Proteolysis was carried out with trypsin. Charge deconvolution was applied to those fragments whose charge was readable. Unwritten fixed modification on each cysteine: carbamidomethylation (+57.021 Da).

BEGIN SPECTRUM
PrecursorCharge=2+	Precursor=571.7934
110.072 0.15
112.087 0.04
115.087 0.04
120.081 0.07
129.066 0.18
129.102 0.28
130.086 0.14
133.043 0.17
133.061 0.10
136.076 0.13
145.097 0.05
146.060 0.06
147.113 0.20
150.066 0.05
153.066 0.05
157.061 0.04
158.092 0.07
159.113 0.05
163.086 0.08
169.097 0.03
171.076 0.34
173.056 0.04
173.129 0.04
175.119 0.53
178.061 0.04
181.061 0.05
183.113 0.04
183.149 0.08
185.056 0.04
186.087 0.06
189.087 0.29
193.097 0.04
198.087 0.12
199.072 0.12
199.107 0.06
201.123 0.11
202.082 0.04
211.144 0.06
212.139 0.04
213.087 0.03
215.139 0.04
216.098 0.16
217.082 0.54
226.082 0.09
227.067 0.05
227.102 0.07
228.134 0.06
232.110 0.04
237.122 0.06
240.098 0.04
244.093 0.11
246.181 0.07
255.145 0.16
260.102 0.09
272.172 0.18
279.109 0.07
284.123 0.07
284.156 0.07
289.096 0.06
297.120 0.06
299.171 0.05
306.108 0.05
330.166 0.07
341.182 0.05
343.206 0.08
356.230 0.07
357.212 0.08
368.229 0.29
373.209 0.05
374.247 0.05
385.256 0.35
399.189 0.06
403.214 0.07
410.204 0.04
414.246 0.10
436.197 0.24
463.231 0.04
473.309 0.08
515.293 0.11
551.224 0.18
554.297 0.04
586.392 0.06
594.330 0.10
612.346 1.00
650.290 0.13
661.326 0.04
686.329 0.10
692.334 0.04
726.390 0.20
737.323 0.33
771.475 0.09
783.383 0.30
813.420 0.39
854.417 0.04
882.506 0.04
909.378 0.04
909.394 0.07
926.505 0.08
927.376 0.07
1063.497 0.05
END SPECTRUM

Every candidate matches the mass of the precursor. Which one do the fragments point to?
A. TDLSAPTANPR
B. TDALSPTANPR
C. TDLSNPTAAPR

Best fit: C

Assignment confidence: very high
Annotated peaks:
- imm R-17, 112.087
- y1-17, 158.092
- y1, 175.119
- a2, 189.087
- b2-18, 199.072
- b2, 217.082
- y2-17, 255.145
- y2, 272.172
- b3, 330.166
- int. PTAA, 341.182
- y3, 343.206
- b4-18, 399.189
- y4, 414.246
- y5, 515.293
- y6-18, 594.330
- y6, 612.346
- y7, 726.390
- y8, 813.420
- y9, 926.505